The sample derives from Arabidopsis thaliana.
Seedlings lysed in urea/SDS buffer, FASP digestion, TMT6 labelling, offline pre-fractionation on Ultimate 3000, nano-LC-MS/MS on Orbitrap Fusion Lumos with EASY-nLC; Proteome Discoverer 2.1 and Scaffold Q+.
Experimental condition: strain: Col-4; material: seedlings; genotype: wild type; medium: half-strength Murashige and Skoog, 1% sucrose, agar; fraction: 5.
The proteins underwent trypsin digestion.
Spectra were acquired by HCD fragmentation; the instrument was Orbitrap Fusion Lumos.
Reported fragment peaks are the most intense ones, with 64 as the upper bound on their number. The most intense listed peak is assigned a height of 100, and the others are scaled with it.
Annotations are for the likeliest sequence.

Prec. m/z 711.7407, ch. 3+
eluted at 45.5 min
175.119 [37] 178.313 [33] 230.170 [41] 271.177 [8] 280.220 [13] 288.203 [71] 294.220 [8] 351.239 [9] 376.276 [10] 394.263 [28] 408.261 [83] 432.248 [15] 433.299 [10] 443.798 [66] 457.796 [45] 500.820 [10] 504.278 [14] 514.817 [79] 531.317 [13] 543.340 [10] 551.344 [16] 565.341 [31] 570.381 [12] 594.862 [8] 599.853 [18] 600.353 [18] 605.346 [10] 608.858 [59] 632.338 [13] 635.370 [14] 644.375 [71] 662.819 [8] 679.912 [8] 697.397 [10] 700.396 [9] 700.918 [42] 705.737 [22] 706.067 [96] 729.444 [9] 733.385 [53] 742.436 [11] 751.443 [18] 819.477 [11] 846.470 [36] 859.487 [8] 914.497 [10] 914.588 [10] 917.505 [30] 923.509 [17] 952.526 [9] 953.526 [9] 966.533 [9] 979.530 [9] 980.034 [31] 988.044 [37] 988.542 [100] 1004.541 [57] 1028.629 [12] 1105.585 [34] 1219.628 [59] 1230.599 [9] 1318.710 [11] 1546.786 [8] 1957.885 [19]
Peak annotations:
- y1+ +R, 175.119
- y2+ +I, 288.203
- y4+ +SE, 504.278
- y5+ +Q, 632.338
- y6+ +T, 733.385
- y7+ +L, 846.470
- y8+ +A, 917.505
- y9+ +S, 1004.541
- y10+ +T, 1105.585
- y11+ +N, 1219.628
- y12+ +V, 1318.710
- y14+ +NN, 1546.786
- b1++ +(tmt)-K(tmt), 294.220
- b2++ +N, 351.239
- b3++ +N, 408.261
- b4+ +V, 914.588
- b4++, 457.796
- b5+ +N, 1028.629
- b5++, 514.817
- b6++ +T, 565.341
- b7++ +S, 608.858
- b8++ +A, 644.375
- b9++ +L, 700.918
- b10++ +T, 751.443
- b13++ +QSE, 923.509
- y2-NH3+, 271.177
- b7-H2O++, 599.853
- b8-H2O++, 635.370
- b10-H2O++, 742.436
- b13-H2O++, 914.497
- precursor-H2O+++, 705.737
- precursor-NH3+++, 706.067
- tag ion, 230.170
- b7-H2O++ iso1, 600.353
Candidate: (tmt)-K(tmt)NNVNTSALTQSEIR - very strong
Matched intensity: 68%
Backbone bonds with an ion: 13 of 14
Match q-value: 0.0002
Observed mass: 2132.200 Da
Stretches of unproven order: S12-E13